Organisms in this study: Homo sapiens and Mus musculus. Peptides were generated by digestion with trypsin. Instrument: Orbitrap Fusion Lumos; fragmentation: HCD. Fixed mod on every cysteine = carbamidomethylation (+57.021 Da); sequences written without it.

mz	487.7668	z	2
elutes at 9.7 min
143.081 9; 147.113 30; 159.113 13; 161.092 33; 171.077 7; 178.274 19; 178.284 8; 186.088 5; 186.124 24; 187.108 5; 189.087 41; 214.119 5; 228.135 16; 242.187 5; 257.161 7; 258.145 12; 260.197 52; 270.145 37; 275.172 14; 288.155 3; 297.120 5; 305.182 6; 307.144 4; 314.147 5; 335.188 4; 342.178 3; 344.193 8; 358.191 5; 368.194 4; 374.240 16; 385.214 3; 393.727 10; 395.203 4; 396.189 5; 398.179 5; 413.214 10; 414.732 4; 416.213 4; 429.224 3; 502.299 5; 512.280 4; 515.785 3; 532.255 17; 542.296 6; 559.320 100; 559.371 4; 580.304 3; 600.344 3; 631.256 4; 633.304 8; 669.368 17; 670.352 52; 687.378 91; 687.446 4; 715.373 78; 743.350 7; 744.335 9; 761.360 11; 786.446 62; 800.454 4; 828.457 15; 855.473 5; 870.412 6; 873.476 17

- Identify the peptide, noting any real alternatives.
  1) TSVQGQVQK 99%

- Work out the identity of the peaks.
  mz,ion
147.113,y1
275.172,y2
374.240,y3
502.299,y4
559.320,y5
687.378,y6
344.193,y6++
786.446,y7
393.727,y7++
873.476,y8
189.087,b2
288.155,b3
416.213,b4
257.161,y2-H2O
258.145,y2-NH3
542.296,y5-NH3
670.352,y6-NH3
385.214,y7-NH3++
855.473,y8-H2O
171.077,b2-H2O
270.145,b3-H2O
161.092,a2
159.113,int SV-CO
186.088,int QG
187.108,int SV
228.135,int VQ
314.147,int QGQ
413.214,int VQGQ
Probably co-isolated: NVQTPQCK (2+), giving b2 214.119, y2 307.144, b3 342.178, y4 532.255, y5 633.304, y6 761.360